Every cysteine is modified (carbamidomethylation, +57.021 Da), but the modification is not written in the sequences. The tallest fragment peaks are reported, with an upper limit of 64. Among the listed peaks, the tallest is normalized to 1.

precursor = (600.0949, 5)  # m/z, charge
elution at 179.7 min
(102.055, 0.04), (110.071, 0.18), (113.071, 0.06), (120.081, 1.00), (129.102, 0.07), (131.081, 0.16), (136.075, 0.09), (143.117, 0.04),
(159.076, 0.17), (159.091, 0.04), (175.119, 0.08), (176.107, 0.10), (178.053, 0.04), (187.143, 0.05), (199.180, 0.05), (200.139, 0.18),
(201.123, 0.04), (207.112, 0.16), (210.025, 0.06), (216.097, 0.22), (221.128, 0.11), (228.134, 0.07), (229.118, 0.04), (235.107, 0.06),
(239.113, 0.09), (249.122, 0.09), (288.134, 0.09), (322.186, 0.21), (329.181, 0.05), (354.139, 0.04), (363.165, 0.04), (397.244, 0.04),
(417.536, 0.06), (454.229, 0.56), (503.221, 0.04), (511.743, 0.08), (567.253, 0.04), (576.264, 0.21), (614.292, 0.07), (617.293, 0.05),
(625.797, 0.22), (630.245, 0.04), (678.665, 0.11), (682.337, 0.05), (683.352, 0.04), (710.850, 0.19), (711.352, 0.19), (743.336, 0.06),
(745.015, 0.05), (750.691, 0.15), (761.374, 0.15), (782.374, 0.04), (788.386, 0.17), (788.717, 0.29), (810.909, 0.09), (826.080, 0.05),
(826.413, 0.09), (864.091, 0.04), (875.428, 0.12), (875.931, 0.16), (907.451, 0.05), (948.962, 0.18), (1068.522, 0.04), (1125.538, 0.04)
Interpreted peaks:
102.055  E immonium
110.071  H immonium
120.081  F immonium
131.081  a2
136.075  Y immonium
159.076  b2
175.119  y1
200.139  internal NI-CO
201.123  internal VT
207.112  internal SF-CO
216.097  internal TN
221.128  internal FT-CO
228.134  internal NI
229.118  internal ID
235.107  internal SF
239.113  internal TH
249.122  internal FT
288.134  b3-H2O
322.186  y2
329.181  internal TNI
354.139  internal DTH
363.165  internal FTN
417.536  y9³⁺
454.229  y6²⁺
503.221  b5-H2O
511.743  y7²⁺
567.253  y8-H2O²⁺
576.264  y8²⁺
614.292  y4
617.293  b6-NH3
625.797  y9²⁺
678.665  y16³⁺
682.337  y10²⁺
710.850  y11²⁺
711.352  y11²⁺ 13C
750.691  y18³⁺
761.374  y12²⁺
788.386  y19³⁺
788.717  y19³⁺ 13C
810.909  y13²⁺
826.080  y20³⁺
826.413  y20³⁺ 13C
864.091  y21³⁺
875.428  y14²⁺
875.931  y14²⁺ 13C
907.451  y6
948.962  y15²⁺
1125.538  y18²⁺
Likeliest peptide: ASFTNIIDTHFEVTGLVEDHRYEFR, 99%
Calculated mass: 2995.4464 Da | Backbone bonds with an ion: 19 of 24 | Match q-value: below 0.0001 | Protein match: Titin (TTN, Q8WZ42) | Precursor neutral mass: 2995.438 Da | Stretches of unproven order: A1-S2, F3-T4, D8-T9, H20-R21, Y22-E23

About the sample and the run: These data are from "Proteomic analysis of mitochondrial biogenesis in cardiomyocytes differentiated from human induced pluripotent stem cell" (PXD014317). Species listed for the study: Homo sapiens and Mus musculus. The peptides come from proteins digested with trypsin. Note that the instrument was Q Exactive.